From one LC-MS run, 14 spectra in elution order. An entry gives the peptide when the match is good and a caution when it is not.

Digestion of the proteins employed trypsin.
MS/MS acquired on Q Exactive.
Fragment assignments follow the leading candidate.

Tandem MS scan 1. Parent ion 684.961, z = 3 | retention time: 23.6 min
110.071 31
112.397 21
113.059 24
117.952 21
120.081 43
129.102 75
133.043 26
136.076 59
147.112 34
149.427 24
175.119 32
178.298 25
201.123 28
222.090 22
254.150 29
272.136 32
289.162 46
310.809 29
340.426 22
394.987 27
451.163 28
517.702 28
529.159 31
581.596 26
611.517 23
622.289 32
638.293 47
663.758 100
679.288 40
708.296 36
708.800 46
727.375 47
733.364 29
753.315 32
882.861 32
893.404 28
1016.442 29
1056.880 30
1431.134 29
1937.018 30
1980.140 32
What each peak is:
- 175.119: y1
- 289.162: y2
- 638.293: y5
- 753.315: y6
- 663.758: y10 2+
- 727.375: b6
- 708.296: b11 2+
- 882.861: b14 2+
- 272.136: y2-NH3
- 679.288: precursor-NH3 3+
- 133.043: imm. C(cam)
- 136.076: imm. Y
- 708.800: b11 2+ 13C
Candidate: LNDRLDYEC(+57.02)VDGYENR plus a sodium ion in place of a proton (+21.982 Da), site not determined
Conf.: 40%
Other candidates: none found

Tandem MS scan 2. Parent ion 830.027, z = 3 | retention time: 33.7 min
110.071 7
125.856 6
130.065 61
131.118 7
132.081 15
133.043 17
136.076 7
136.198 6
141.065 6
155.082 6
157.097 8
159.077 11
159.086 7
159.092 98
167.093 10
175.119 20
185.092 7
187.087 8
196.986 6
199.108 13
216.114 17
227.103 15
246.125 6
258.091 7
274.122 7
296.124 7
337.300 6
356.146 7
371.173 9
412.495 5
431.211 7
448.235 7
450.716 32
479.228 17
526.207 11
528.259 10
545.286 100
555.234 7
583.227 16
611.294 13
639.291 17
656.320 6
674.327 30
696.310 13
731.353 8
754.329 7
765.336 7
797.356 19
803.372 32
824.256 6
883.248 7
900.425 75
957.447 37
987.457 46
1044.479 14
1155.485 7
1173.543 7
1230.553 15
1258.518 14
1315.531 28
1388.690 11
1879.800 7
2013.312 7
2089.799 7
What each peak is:
- 175.119: y1
- 448.235: y3
- 545.286: y4
- 674.327: y5
- 803.372: y6
- 900.425: y7
- 450.716: y7 2+
- 987.457: y8
- 1173.543: y9
- 1230.553: y10
- 274.122: b2
- 583.227: b4
- 696.310: b5
- 797.356: b6
- 1258.518: b10
- 1315.531: b11
- 431.211: y3-NH3
- 528.259: y4-NH3
- 656.320: y5-H2O
- 246.125: a2
- 555.234: a4
- 157.097: internal-SP-CO
- 185.092: internal-SP
- 199.108: internal-PE-CO
- 227.103: internal-PE
- 258.091: internal-PC(+57.02)
- 356.146: internal-PEE
- 371.173: internal-WSP
- 110.071: imm. H
- 133.043: imm. C(cam)
- 159.092: imm. W
Candidate: SWDH(+57.02)LTC(+57.02)TAEGWSPEEPC(+57.02)LR
Conf.: 35%
Other candidates: (+57.02)-SWDHLTC(+57.02)TAEGWSPEEPC(+57.02)LR (confidence 20%); SWD(+57.02)HLTC(+57.02)TAEGWSPEEPC(+57.02)LR (confidence 15%)

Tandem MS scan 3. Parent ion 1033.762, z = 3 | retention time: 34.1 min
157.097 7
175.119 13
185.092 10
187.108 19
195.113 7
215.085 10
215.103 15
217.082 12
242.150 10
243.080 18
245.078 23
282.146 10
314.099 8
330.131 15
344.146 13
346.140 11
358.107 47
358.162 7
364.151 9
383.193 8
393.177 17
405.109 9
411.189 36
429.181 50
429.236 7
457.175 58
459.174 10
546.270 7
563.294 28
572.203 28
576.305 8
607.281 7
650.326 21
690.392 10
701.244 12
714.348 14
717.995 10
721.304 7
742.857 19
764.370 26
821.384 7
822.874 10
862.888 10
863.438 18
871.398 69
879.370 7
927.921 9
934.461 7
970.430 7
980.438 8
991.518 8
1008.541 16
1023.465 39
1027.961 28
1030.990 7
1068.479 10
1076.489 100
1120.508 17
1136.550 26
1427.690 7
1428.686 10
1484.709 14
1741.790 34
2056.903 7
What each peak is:
- 175.119: y1
- 563.294: y5
- 650.326: y6
- 764.370: y7
- 863.438: y8
- 1023.465: y9
- 1136.550: y10
- 1427.690: y13
- 714.348: y13 2+
- 1484.709: y14
- 742.857: y14 2+
- 822.874: y15 2+
- 1741.790: y16
- 871.398: y16 2+
- 1027.961: y19 2+
- 1076.489: y20 2+
- 243.080: b2
- 358.107: b3
- 457.175: b4
- 572.203: b5
- 701.244: b6
- 546.270: y5-NH3
- 862.888: y16-NH3 2+
- 970.430: y18-H2O 2+
- 215.085: a2
- 429.181: a4
- 157.097: internal-SP-CO
- 185.092: internal-SP
- 187.108: internal-VD-CO
- 195.113: internal-PP
- 215.103: internal-VD
- 217.082: internal-SE
- 245.078: internal-DE
- 282.146: internal-SPP
- 330.131: internal-DVD
- 344.146: internal-VDE
- 405.109: internal-DEC(+57.02)
- 411.189: internal-PPSE
- 459.174: internal-DVDE
- 1428.686: y13 13C
Candidate: C(+39.99)VDVDEC(+57.02)SPPSEPC(+57.02)GPGHLC(+57.02)VNSPGSFR
Conf.: 75%
Other candidates: none found

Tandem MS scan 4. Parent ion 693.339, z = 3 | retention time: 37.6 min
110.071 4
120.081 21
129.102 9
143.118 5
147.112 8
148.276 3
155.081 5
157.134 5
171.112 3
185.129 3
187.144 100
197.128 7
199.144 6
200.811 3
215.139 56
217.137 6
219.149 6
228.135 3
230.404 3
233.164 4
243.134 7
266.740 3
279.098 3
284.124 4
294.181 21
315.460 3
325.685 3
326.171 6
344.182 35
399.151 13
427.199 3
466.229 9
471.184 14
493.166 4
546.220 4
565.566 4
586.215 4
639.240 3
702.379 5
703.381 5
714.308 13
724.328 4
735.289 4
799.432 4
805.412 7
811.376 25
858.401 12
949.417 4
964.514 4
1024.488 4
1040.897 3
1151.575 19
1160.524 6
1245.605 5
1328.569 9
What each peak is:
- 147.112: y1
- 294.181: y2
- 466.229: y4
- 714.308: y6
- 1151.575: y10
- 811.376: y15 2+
- 215.139: b2
- 344.182: b3
- 1024.488: b10
- 129.102: y1-H2O
- 197.128: b2-H2O
- 326.171: b3-H2O
- 187.144: a2
- 155.081: internal-PG
- 228.135: internal-NI
- 243.134: internal-LE
- 471.184: internal-PGNSD
- 120.081: imm. F
Candidate: TLEIPGNSDPNIIPEGDFK plus a sodium ion in place of a proton (+21.982 Da), site not determined
Conf.: 90%
Other candidates: none found

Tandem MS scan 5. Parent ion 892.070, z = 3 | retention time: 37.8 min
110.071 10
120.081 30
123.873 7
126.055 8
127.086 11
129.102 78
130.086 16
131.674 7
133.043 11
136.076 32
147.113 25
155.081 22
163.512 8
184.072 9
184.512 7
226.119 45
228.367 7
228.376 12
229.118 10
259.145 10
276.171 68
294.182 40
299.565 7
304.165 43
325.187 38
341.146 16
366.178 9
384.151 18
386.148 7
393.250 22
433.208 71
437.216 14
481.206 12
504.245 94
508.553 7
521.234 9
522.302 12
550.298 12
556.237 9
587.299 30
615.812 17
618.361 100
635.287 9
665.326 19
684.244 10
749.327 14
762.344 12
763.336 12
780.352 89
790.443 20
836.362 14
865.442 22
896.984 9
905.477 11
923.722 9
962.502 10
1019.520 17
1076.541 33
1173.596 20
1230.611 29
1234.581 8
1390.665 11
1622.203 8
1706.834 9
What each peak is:
- 147.113: y1
- 294.182: y2
- 393.250: y3
- 618.361: y5
- 790.443: y7
- 905.477: y8
- 962.502: y9
- 1019.520: y10
- 1076.541: y11
- 1173.596: y12
- 587.299: y12 2+
- 1230.611: y13
- 615.812: y13 2+
- 304.165: b2
- 433.208: b3
- 504.245: b4
- 635.287: b5
- 749.327: b6
- 836.362: b7
- 130.086: y1-NH3
- 129.102: a1
- 276.171: a2
- 127.086: internal-GP-CO
- 155.081: internal-GP
- 226.119: internal-PQ
- 229.118: internal-DL
- 325.187: internal-PQV
- 384.151: internal-PGGGD
- 120.081: imm. F
- 133.043: imm. C(cam)
- 136.076: imm. Y
Candidate: (+57.02)-VFEAMNSYDLGC(+57.02)GPGGGDTAPQVFK
Conf.: 75%
Other candidates: none found

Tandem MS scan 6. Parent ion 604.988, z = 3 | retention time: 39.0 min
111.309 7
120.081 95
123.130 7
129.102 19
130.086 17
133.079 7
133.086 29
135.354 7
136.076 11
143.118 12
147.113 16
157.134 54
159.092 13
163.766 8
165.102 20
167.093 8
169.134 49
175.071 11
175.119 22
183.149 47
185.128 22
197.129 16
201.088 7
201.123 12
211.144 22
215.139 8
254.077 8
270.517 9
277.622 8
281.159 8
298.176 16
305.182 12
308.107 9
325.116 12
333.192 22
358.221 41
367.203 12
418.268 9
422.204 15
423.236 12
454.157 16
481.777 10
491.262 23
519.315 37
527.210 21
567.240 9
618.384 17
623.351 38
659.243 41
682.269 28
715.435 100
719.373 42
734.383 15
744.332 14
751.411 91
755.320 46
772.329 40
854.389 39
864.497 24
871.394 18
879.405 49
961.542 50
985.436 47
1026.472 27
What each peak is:
- 147.113: y1
- 305.182: y3
- 418.268: y4
- 519.315: y5
- 618.384: y6
- 715.435: y7
- 358.221: y7 2+
- 659.243: b5
- 772.329: b6
- 871.394: b7
- 985.436: b9
- 129.102: y1-H2O
- 130.086: y1-NH3
- 201.123: y2-NH3
- 175.071: a2
- 744.332: a6
- 298.176: internal-PVT
- 120.081: imm. F
Candidate: DSFDH(+57.02)LVGGIPVTLSAK
Conf.: 25%
Other candidates: (+57.02)-DSFDHLVGGIPVTLSAK (confidence 20%); DSFD(+57.02)HLVGGIPVTLSAK (confidence 10%); D(+57.02)SFDHLVGGIPVTLSAK (confidence 10%)

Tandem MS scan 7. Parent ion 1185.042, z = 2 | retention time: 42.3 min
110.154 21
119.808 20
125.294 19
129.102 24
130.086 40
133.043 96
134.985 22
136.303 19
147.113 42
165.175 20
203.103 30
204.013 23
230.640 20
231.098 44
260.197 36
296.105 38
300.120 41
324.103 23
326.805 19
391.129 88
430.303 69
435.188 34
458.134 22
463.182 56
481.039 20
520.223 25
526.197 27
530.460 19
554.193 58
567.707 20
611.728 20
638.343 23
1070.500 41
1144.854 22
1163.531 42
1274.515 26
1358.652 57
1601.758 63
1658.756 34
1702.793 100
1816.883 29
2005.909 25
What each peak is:
- 147.113: y1
- 260.197: y2
- 430.303: y4
- 638.343: y6
- 1358.652: y13
- 1601.758: y15
- 1702.793: y16
- 231.098: b2
- 391.129: b3
- 554.193: b4
- 129.102: y1-H2O
- 130.086: y1-NH3
- 203.103: a2
- 526.197: a4
- 296.105: internal-C(+57.02)Y-CO
- 324.103: internal-C(+57.02)Y
- 133.043: imm. C(cam)
Candidate: TEC(+57.02)YITGWGETQGTFGEGLLK plus a sodium ion in place of a proton (+21.982 Da), site not determined
Conf.: 90%
Other candidates: none found

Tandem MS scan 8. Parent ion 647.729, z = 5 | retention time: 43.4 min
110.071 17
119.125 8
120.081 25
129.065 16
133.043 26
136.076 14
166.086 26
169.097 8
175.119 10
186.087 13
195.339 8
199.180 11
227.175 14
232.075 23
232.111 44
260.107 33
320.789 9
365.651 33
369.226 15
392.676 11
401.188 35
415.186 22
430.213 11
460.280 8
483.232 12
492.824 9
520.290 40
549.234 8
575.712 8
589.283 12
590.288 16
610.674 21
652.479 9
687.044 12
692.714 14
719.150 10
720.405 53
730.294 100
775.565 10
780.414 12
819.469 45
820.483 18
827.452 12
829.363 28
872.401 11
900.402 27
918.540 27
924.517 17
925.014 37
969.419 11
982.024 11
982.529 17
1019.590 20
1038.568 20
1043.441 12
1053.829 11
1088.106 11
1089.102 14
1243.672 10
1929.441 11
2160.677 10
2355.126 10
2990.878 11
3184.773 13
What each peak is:
- 175.119: y1
- 520.290: y4
- 720.405: y6
- 819.469: y7
- 918.540: y8
- 1019.590: y9
- 1243.672: y11
- 924.517: y16 2+
- 982.024: y17 2+
- 1038.568: y18 2+
- 692.714: y18 3+
- 1088.106: y19 2+
- 730.294: b6
- 365.651: b6 2+
- 829.363: b7
- 415.186: b7 2+
- 900.402: b8
- 872.401: a8
- 232.075: internal-AC(+57.02)
- 232.111: internal-C(+57.02)V-CO
- 260.107: internal-C(+57.02)V
- 430.213: internal-VAC(+57.02)V
- 483.232: internal-RPND
- 110.071: imm. H
- 120.081: imm. F
- 133.043: imm. C(cam)
- 925.014: y16 2+ 13C
- 982.529: y17 2+ 13C
Candidate: SC(+57.02)RPNDVAC(+57.02)VLDPVH(+57.02)TISHTVVSLPTFR
Conf.: 60%
Other candidates: SC(+57.02)RPNDVAC(+57.02)VLDPVHTISH(+57.02)TVVSLPTFR (confidence 5%)

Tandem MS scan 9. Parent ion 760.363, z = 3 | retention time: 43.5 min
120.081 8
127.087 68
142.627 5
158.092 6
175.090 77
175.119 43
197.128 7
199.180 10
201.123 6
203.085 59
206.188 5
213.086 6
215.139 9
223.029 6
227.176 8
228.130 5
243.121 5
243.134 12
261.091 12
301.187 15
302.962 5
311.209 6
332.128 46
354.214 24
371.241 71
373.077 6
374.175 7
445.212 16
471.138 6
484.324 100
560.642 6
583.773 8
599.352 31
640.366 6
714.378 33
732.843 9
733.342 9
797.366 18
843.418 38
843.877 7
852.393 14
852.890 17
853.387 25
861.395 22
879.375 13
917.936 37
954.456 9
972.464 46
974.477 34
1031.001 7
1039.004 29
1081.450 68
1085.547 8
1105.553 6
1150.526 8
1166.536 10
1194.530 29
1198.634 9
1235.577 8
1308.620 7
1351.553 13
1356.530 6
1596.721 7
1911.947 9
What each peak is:
- 175.119: y1
- 371.241: y3
- 484.324: y4
- 599.352: y5
- 714.378: y6
- 843.418: y7
- 972.464: y8
- 1085.547: y9
- 1198.634: y10
- 732.843: y12 2+
- 797.366: y13 2+
- 861.395: y14 2+
- 917.936: y15 2+
- 974.477: y16 2+
- 1039.004: y17 2+
- 203.085: b2
- 332.128: b3
- 445.212: b4
- 1081.450: b9
- 1194.530: b10
- 158.092: y1-NH3
- 354.214: y3-NH3
- 954.456: y8-H2O
- 852.393: y14-H2O 2+
- 852.890: y14-NH3 2+
- 175.090: a2
- 1166.536: a10
- 197.128: internal-PV
- 199.180: internal-LL-CO
- 215.139: internal-EL-CO
- 227.176: internal-LL
- 243.134: internal-EL
- 261.091: internal-ME
- 374.175: internal-MEL
- 733.342: y12 2+ 13C
- 853.387: y14-NH3 2+ 13C
Candidate: AMELLQEEDLIEEDDIPVR + a sodium ion in place of a proton (+21.982 Da) (site open)
Conf.: 90%
Other candidates: none found

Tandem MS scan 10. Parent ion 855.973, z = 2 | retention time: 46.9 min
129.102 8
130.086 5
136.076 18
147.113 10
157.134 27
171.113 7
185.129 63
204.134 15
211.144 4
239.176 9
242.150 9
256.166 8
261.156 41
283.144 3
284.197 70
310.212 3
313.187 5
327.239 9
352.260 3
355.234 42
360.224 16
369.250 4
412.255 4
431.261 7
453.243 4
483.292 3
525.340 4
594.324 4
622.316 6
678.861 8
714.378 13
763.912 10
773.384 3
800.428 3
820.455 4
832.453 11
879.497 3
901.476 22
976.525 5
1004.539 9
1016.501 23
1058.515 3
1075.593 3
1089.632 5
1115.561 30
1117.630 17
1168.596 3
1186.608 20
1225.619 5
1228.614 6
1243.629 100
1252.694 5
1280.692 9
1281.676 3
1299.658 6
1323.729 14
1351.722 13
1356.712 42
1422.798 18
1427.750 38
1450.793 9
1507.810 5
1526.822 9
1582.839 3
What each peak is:
- 147.113: y1
- 204.134: y2
- 261.156: y3
- 360.224: y4
- 431.261: y5
- 594.324: y6
- 879.497: y9
- 1016.501: y10
- 1115.561: y11
- 1186.608: y12
- 1243.629: y13
- 622.316: y13 2+
- 1356.712: y14
- 678.861: y14 2+
- 1427.750: y15
- 714.378: y15 2+
- 1526.822: y16
- 763.912: y16 2+
- 820.455: y17 2+
- 185.129: b2
- 284.197: b3
- 355.234: b4
- 525.340: b6
- 832.453: b9
- 1004.539: b11
- 1117.630: b12
- 1280.692: b13
- 1351.722: b14
- 1450.793: b15
- 1507.810: b16
- 129.102: y1-H2O
- 130.086: y1-NH3
- 1168.596: y12-H2O
- 1225.619: y13-H2O
- 157.134: a2
- 327.239: a4
- 1089.632: a12
- 1252.694: a13
- 1323.729: a14
- 1422.798: a15
- 171.113: internal-VA
- 242.150: internal-ALG
- 313.187: internal-ALGA
- 136.076: imm. Y
Candidate: ALVALGAVDTALYAVGGK, carrying a sodium ion in place of a proton (+21.982 Da) at an undetermined site
Conf.: 90%
Other candidates: none found

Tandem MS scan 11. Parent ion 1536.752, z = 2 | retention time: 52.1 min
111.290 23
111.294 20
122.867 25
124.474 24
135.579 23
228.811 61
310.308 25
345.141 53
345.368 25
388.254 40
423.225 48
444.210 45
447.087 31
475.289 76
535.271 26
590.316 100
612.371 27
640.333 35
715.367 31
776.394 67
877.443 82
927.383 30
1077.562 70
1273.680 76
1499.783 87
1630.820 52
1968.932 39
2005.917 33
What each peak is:
- 388.254: y4
- 475.289: y5
- 590.316: y6
- 776.394: y7
- 877.443: y8
- 1077.562: y10
- 1273.680: y12
- 1499.783: y14
- 1630.820: y15
- 345.141: b4-H2O
- 444.210: b5-H2O
- 715.367: b8-H2O
- 423.225: internal-PEPV
Candidate: SSSTVTLGC(+57.02)LVSSYMPEPVTVTWN(+0.98)SGALK
Conf.: 90%
Other candidates: none found
Molecular formula: C134H214N32O46S2
Cleavages seen: 9 of 28
Residues whose order the peaks leave open: S1-Y14, P16-E17, P18-V19, T20-V21, G26-K29

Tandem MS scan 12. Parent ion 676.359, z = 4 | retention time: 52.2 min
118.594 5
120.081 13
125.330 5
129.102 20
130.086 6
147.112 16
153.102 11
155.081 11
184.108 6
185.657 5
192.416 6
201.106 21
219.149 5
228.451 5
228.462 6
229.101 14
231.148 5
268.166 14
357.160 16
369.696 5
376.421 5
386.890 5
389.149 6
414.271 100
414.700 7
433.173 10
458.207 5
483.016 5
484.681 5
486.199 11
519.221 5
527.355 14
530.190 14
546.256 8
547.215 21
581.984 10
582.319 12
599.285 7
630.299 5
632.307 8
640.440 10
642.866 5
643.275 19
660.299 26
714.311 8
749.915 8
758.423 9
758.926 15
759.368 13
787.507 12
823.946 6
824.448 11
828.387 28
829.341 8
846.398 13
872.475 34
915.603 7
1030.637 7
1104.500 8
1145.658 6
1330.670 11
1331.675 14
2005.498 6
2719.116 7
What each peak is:
- 147.112: y1
- 414.271: y4
- 527.355: y5
- 640.440: y6
- 787.507: y7
- 915.603: y8
- 1030.637: y9
- 1145.658: y10
- 758.423: y13 2+
- 823.946: y14 2+
- 872.475: y15 2+
- 581.984: y15 3+
- 547.215: b5
- 660.299: b6
- 759.368: b7
- 846.398: b8
- 129.102: y1-H2O
- 130.086: y1-NH3
- 749.915: y13-NH3 2+
- 530.190: b5-NH3
- 643.275: b6-NH3
- 828.387: b8-H2O
- 184.108: a2
- 519.221: a5
- 632.307: a6
- 155.081: internal-PG
- 201.106: internal-PM-CO
- 229.101: internal-PM
- 268.166: internal-IPG
- 357.160: internal-PMQ
- 389.149: internal-MQE
- 433.173: internal-PN(+0.98)GY
- 486.199: internal-PMQE
- 546.256: internal-PN(+0.98)GYL
- 599.285: internal-PMQEL
- 714.311: internal-PMQELD
- 120.081: imm. F
- 582.319: y15 3+ 13C
- 758.926: y13 2+ 13C
- 824.448: y14 2+ 13C
Candidate: NPN(+0.98)GYLVSIPMQELDDKFIIPGLK
Conf.: 90%
Other candidates: N(+0.98)PNGYLVSIPMQELDDKFIIPGLK (confidence 10%)
Molecular formula: C124H196N28O37S
Cleavages seen: 15 of 23
Residues whose order the peaks leave open: N1-Y5, Q12-L14, P21-L23

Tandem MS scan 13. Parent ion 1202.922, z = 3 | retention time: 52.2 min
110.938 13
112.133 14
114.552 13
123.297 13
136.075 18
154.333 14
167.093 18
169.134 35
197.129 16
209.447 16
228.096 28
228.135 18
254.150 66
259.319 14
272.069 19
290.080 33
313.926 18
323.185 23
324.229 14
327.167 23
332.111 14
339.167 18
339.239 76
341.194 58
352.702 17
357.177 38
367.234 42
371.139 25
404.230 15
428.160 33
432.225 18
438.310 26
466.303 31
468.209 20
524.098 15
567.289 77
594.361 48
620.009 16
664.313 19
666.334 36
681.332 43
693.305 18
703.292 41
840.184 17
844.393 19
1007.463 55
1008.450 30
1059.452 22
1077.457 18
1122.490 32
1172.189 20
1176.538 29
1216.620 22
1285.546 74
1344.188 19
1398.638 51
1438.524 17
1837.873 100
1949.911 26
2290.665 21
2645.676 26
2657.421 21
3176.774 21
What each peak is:
- 341.194: y2
- 567.289: y4
- 681.332: y5
- 844.393: y6
- 1007.463: y7
- 1122.490: y8
- 1285.546: y9
- 1398.638: y10
- 1837.873: y15
- 290.080: b2
- 1077.457: b10
- 1176.538: b11
- 323.185: y2-H2O
- 664.313: y5-NH3
- 272.069: b2-H2O
- 371.139: b3-H2O
- 428.160: b4-H2O
- 703.292: b7-H2O
- 1059.452: b10-H2O
- 169.134: internal-VP-CO
- 197.129: internal-VP
- 228.135: internal-VQ
- 254.150: internal-PVG
- 327.167: internal-PASA
- 339.167: internal-VQE-H2O
- 357.177: internal-VQE
- 367.234: internal-PVGL
- 466.303: internal-PVGLV
- 594.361: internal-PVGLVQ
- 136.075: imm. Y
Candidate: EC(+57.02)VGFGAVQEVPVGLVQPASAILYDYYNPEH(+57.02)K
Conf.: 40%
Other candidates: none found

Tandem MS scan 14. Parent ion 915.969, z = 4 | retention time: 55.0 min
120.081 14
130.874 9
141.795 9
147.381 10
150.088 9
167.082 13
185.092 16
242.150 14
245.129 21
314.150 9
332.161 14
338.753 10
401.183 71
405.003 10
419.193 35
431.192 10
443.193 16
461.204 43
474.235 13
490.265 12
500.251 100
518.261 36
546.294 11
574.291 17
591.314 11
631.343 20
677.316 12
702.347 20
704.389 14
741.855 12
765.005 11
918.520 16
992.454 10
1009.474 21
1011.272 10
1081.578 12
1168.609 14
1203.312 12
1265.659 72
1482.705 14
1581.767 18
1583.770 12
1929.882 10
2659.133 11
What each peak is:
- 704.389: y6
- 918.520: y8
- 1081.578: y9
- 1168.609: y10
- 1265.659: y11
- 1009.474: b9
- 1482.705: b13
- 741.855: b13 2+
- 1581.767: b14
- 992.454: b9-NH3
- 461.204: internal-PFTD
- 474.235: internal-PTFQ
- 574.291: internal-PFTDL
- 677.316: internal-PSYTLD
- 702.347: internal-PFTDLQ
- 120.081: imm. F
Candidate: NN(+0.98)QNSIHVTPTFQVPFTDLQIPSYTLDLSEIK
Conf.: 40%
Other candidates: NNQN(+0.98)SIHVTPTFQVPFTDLQIPSYTLDLSEIK (confidence 25%); N(+0.98)NQNSIHVTPTFQVPFTDLQIPSYTLDLSEIK (confidence 20%)